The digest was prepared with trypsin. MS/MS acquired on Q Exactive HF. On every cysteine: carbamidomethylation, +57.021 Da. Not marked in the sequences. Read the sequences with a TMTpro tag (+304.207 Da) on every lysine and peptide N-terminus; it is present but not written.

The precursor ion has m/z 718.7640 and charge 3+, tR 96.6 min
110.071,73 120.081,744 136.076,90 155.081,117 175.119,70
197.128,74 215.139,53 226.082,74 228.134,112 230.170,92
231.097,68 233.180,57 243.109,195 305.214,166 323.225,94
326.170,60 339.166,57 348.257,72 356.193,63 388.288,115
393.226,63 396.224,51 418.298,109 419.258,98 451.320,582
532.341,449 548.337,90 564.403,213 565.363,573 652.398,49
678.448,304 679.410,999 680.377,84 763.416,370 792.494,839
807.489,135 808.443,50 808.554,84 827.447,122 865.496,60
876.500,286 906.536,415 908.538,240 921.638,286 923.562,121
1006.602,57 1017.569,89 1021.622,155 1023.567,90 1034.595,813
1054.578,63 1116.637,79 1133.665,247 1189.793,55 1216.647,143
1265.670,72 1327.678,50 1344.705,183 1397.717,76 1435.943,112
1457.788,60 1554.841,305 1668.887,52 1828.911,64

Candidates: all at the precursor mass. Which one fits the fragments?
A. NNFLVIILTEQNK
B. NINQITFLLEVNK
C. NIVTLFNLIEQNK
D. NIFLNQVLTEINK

Choice D, NIFLNQVLTEINK. b and y ion matches: 4 for A, 4 for B, 4 for C and 13 for D.

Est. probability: 0.99
Fragment matches: 679.41 -> b3 | 792.49 -> b4 | 1034.60 -> b6 | 120.08 -> imm(F) | 451.32 -> y1 | 565.36 -> y2 | 532.34 -> b2 | 906.54 -> b5 | 678.45 -> y3 | 1133.67 -> b7 | 908.54 -> y5 | 243.11 -> internal NQ | 305.21 -> cleaved tag | 1021.62 -> y6 | 807.49 -> y4 | 228.13 -> internal LN | 419.26 -> b1 | 548.34 -> y2-NH3 | 1017.57 -> b6-NH3 | 1116.64 -> b7-NH3 | 197.13 -> internal LT-H2O | 231.10 -> internal TE | 356.19 -> internal LNQ | 1006.60 -> a6 | 215.14 -> internal LT